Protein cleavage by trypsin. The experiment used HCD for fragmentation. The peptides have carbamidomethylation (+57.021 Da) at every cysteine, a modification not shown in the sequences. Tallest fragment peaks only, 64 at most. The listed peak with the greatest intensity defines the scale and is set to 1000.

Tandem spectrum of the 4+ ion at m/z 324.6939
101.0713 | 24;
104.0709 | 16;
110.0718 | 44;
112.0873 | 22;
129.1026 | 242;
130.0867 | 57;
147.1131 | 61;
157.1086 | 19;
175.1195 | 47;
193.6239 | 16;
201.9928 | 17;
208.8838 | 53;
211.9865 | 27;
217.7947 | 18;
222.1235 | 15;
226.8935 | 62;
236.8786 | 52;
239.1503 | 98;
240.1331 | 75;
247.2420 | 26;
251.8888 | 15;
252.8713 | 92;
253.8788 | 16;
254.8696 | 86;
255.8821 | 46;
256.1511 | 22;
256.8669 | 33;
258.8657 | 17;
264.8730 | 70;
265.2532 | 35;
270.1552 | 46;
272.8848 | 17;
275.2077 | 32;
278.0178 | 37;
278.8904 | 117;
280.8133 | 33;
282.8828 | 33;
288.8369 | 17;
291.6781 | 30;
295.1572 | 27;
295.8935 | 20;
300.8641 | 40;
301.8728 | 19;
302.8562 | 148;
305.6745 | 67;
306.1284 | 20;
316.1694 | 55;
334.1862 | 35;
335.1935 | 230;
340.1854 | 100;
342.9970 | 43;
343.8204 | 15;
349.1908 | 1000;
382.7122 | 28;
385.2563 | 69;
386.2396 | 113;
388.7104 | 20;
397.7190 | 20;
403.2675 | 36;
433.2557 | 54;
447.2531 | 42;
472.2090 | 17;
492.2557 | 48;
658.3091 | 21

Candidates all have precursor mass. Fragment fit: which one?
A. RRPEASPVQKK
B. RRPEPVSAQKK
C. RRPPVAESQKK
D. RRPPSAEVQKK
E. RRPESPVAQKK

Option: A; peptide: RRPEASPVQKK. Ion types: b and y; matched: 9 for A, 6 for B, 5 for C, 6 for D and 6 for E.

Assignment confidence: 99%
Annotation:
- b6²⁺, 349.1908
- y1-H2O, 129.1026
- y3-NH3, 386.2396
- b6-H2O²⁺, 340.1854
- y3-H2O, 385.2563
- b5²⁺, 305.6745
- y1, 147.1131
- y1-NH3, 130.0867
- b4²⁺, 270.1552
- b8²⁺, 447.2531
- y3, 403.2675
- y2, 275.2077
- Imm-Q, 101.0713
- Imm-R-NH3, 112.0873
- b7-H2O²⁺, 388.7104
- b7²⁺, 397.7190
- b2²⁺, 157.1086
- y3-NH3²⁺, 193.6239